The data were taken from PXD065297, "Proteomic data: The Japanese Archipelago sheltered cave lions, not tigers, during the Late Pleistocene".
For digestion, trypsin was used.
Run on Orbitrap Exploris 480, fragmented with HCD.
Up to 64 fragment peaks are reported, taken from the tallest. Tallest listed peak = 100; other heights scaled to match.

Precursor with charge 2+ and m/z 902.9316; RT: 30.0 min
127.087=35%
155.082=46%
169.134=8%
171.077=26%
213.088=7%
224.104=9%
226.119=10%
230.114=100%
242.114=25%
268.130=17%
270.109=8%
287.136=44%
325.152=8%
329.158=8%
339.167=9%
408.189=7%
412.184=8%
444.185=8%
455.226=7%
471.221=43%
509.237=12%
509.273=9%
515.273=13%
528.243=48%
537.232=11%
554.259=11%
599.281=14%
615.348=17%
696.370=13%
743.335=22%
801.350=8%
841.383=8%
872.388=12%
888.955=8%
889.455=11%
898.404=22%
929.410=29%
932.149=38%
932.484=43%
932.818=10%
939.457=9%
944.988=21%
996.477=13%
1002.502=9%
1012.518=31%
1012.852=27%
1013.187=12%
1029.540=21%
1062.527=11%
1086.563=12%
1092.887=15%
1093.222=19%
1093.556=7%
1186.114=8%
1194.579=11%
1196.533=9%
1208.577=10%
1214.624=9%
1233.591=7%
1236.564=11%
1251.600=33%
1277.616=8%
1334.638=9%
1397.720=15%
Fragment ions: 230.114 (y2 +PN); 287.136 (y3 +G); 471.221 (y5 +PS); 528.243 (y6 +G); 599.281 (y7 +A); 743.335 (y9 +GS); 939.457 (y11 +PV); 996.477 (y12 +G); 1194.579 (y14 +PT); 1251.600 (y15 +G); 554.259 (b6); 1062.527 (b12); 1277.616 (b15 +GSA); 1334.638 (b16 +G); 213.088 (y2-17); 270.109 (y3-17); 1233.591 (y15-18); 537.232 (b6-17); 224.104 (internal-GPS-18); 226.119 (internal-AGP); 242.114 (internal-GPS); 339.167 (internal-PSGP); 509.273 (internal-PVGPTG)
Shortlist: {"GENGPVGPTGPVGSAGPSGPN": "near certain, 99%"}
Modifications: none
Calculated monoisotopic mass: 1803.8388 Da
Error: +5.5 ppm
Share of listed intensity explained: 42%
Cleavages seen: 10 of 20
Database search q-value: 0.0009
Neutral mass: 1803.849 Da
Specificity: one end was not made by the enzyme